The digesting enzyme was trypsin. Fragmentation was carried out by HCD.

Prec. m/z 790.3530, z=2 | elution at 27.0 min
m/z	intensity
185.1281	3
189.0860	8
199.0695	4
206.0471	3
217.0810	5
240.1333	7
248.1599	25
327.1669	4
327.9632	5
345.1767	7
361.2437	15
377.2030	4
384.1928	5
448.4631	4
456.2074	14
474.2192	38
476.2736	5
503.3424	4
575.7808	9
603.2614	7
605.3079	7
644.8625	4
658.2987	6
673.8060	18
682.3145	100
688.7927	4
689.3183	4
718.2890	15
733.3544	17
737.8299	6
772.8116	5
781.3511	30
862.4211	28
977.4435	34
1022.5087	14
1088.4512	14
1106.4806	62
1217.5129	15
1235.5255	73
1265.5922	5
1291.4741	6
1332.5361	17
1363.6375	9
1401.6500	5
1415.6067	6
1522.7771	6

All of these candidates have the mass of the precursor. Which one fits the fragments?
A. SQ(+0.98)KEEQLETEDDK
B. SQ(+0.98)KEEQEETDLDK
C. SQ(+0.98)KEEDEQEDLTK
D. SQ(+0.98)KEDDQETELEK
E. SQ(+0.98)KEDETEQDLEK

(C)
How many b and y ions does each candidate match? 9 for A, 9 for B, 16 for C, 7 for D and 9 for E.

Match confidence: 99%
Peak assignments:
m/z 189.0860: a2
m/z 199.0695: b2-H2O
m/z 217.0810: b2
m/z 248.1599: y2
m/z 327.1669: b3-H2O
m/z 345.1767: b3
m/z 361.2437: y3
m/z 456.2074: b4-H2O
m/z 474.2192: b4
m/z 476.2736: y4
m/z 603.2614: b5
m/z 605.3079: y5
m/z 673.8060: y11-NH3++
m/z 682.3145: y11++
m/z 718.2890: b6
m/z 737.8299: y12-H2O++
m/z 781.3511: precursor-H2O++
m/z 862.4211: y7
m/z 977.4435: y8
m/z 1106.4806: y9
m/z 1217.5129: y10-H2O
m/z 1235.5255: y10
m/z 1332.5361: b11
m/z 1363.6375: y11